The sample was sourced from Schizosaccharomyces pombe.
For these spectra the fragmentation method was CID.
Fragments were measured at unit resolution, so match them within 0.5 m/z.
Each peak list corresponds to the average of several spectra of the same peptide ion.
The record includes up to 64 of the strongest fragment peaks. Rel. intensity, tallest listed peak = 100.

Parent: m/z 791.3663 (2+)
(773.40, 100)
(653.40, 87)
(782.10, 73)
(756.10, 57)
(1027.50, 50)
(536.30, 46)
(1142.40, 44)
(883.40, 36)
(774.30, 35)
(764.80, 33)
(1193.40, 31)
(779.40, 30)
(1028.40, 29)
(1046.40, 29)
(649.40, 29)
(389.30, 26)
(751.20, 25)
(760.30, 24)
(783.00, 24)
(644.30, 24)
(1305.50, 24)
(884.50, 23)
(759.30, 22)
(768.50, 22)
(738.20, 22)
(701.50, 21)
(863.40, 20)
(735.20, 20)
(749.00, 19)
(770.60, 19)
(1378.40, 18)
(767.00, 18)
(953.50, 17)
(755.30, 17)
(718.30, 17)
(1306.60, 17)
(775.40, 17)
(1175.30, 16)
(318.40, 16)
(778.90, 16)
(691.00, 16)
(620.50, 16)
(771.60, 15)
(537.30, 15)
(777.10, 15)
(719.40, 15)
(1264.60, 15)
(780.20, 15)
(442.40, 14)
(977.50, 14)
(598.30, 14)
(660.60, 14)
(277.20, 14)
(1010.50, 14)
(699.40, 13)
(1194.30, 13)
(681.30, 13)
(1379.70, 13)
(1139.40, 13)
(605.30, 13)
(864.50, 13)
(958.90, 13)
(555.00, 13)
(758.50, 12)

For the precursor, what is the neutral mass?
Evaluating 2 × (m/z − 1.00728) gives 1580.718 Da.

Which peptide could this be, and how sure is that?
{"LYYDGSSM(+15.99)IFANGK": "99%"}

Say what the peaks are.
y4 (389.30) | y5 (536.30) | y6 (649.40) | y8 (883.40) | y8^2 (442.40) | y10 (1027.50) | y11 (1142.40) | y12 (1305.50) | y12^2 (653.40) | b2 (277.20) | b6 (699.40) | b9 (1046.40) | b10 (1193.40) | b11 (1264.60) | b6-H2O (681.30) | precursor-H2O^2 (782.10) | y8 isotope (884.50) | b10 isotope (1194.30) | y12 isotope (1306.60)

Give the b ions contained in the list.
b2, b6, b9, b10 and b11.

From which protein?
Putative glutamine-dependent NAD(+) synthetase (SPCC553.02, O74940), residues 240 to 253.